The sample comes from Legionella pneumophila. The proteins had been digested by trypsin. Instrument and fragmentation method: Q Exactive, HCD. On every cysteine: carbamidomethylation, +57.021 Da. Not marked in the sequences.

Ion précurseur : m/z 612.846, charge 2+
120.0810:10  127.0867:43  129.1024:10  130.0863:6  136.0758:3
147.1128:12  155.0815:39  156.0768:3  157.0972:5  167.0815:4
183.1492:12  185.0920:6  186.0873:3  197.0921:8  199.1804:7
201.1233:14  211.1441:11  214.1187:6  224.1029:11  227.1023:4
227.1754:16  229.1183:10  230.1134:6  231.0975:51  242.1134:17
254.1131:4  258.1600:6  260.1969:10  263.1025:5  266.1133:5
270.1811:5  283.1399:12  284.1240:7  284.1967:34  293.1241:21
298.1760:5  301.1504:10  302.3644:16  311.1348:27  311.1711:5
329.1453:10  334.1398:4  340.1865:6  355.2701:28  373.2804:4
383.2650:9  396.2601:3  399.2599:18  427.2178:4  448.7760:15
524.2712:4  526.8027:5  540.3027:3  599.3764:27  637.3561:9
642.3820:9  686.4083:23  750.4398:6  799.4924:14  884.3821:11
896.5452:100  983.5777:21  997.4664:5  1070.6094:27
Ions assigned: 127.0867: a2 | 129.1024: y1-H2O | 130.0863: y1-NH3 | 147.1128: y1 | 155.0815: b2 | 157.0972: PS-CO internal | 167.0815: PS-H2O internal | 183.1492: PL-CO internal | 185.0920: PS internal | 199.1804: IL-CO internal | 201.1233: LS internal | 211.1441: PL internal | 214.1187: a3 | 224.1029: b3-H2O | 227.1023: PE internal | 227.1754: IL internal | 242.1134: b3 | 260.1969: y2 | 298.1760: SPL internal | 301.1504: a4 | 311.1348: b4-H2O | 329.1453: b4 | 340.1865: PEI internal | 355.2701: y3-H2O | 373.2804: y3 | 427.2178: LSPE internal | 448.7760: y8^2 | 524.2712: PLSPE internal | 526.8027: y10-H2O^2 | 599.3764: y5 | 637.3561: PLSPEI internal | 686.4083: y6 | 799.4924: y7 | 896.5452: y8 | 983.5777: y9 | 1070.6094: y10
Top hit: GPSSPLSPEILK [almost certain, 99%]
PTMs: none
Elemental formula: C55H93N13O18
Calculated monoisotopic mass: 1223.6762 Da
Matched intensity: 67%
Bond coverage: 9 of 11
Precursor neutral mass: 1223.677 Da
Order not shown by the fragments: G1-P2, P8-E9